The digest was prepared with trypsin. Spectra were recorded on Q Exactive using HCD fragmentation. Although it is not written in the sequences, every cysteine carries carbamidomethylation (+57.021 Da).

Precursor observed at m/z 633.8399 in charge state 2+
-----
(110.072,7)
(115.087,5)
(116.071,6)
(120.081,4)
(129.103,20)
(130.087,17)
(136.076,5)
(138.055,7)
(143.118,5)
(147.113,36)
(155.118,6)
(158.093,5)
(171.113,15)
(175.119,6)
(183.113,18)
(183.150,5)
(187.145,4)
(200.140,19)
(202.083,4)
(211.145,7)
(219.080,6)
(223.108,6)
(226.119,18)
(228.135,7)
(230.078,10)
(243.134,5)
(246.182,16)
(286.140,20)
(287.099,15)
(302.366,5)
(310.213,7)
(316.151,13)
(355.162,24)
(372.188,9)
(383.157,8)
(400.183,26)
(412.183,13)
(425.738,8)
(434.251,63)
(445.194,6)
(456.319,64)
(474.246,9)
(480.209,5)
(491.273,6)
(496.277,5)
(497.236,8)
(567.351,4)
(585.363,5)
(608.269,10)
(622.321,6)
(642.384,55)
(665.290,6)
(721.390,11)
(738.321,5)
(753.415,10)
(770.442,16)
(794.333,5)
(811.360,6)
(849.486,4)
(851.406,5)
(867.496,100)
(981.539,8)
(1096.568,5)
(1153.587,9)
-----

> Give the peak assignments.
147.113 is y1 +K, 246.182 is y2 +V, 456.319 is y4 +PL, 585.363 is y5 +E, 642.384 is y6 +G, 770.442 is y7 +Q, 867.496 is y8 +P, 434.251 is y8^2, 981.539 is y9 +N, 491.273 is y9^2, 1096.568 is y10 +D, 1153.587 is y11 +G, 171.113 is b2 +LG, 286.140 is b3 +D, 400.183 is b4 +N, 497.236 is b5 +P, 811.360 is b8 +QGE, 129.103 is y1-H2O, 130.087 is y1-NH3, 567.351 is y5-H2O, 753.415 is y7-NH3, 849.486 is y8-H2O, 425.738 is y8-NH3^2, 383.157 is b4-NH3, 480.209 is b5-NH3, 608.269 is b6-NH3, 665.290 is b7-NH3, 794.333 is b8-NH3, 143.118 is a2, 372.188 is a4, 183.150 is internal PL-CO, 202.083 is internal DN-CO, 211.145 is internal PL, 226.119 is internal PQ, 230.078 is internal DN, 287.099 is internal GDN, 310.213 is internal PLV, 412.183 is internal PQGE, 622.321 is internal PQGEPL

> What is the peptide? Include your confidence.
LGDNPQGEPLVK 99%

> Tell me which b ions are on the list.
b2, b3, b4, b5 and b8.